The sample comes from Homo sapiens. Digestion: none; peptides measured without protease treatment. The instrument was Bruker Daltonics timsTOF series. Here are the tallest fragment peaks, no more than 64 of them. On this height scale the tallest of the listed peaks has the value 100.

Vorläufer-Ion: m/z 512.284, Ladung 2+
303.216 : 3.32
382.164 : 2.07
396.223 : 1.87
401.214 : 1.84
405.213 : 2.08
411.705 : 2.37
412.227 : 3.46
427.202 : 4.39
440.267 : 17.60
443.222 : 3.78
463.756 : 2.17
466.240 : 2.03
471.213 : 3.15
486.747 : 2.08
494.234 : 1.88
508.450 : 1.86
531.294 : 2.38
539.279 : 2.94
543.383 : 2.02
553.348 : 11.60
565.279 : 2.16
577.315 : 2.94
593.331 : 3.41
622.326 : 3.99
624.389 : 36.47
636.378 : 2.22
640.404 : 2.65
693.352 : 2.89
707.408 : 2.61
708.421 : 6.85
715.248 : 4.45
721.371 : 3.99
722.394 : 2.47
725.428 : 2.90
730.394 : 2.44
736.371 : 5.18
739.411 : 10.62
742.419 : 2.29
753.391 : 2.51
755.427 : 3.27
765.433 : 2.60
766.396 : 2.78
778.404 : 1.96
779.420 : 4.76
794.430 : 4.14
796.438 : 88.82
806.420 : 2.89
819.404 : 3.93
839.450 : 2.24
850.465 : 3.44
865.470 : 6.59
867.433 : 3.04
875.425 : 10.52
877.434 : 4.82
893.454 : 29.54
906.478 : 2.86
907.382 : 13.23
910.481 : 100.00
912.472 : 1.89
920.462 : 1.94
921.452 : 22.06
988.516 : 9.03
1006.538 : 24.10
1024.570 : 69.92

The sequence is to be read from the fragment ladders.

The precursor is at m/z 512.284, its charge is 2+, and its neutral mass is 1022.553 Da.

y series, read from the C-terminus, beginning at water plus a proton (19.018):
y2 303.216: +284.198 = a gap, perhaps K + R
y3 440.267: +137.051 = H
y4 553.348: +113.081 = L/I
y5 624.389: +71.041 = A
y6 739.411: +115.022 = D
y7 796.438: +57.027 = G
y8 910.481: +114.043 = N
Spacing between the final y ion and MH+: 113.08 = L/I

Reading from the N-terminal end, the b series starts at a proton (1.007):
b ion 471.213: +470.206 = an open gap
b ion 721.371: +250.158 = a gap, perhaps H + L/I
Whole peptide (MH+, less water) minus the last b ion: 284.18 = a gap, perhaps K + R, or Q + R

These singly charged ions give only part of the sequence: LNGDALH<gap 284.198>. Any L could be I.

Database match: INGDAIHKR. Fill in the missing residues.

284.198 Da is KR, whose residues add up to 284.196.
The whole peptide comes to 1022.562 Da, against 1022.553 measured.

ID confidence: firm
Ions assigned: 303.216: y2, 440.267: y3, 553.348: y4, 624.389: y5, 739.411: y6, 796.438: y7, 910.481: y8, 471.213: b5, 721.371: b7, 722.394: y6-17, 778.404: y7-18, 779.420: y7-17, 893.454: y8-17, 382.164: b4-18, 443.222: a5, 693.352: a7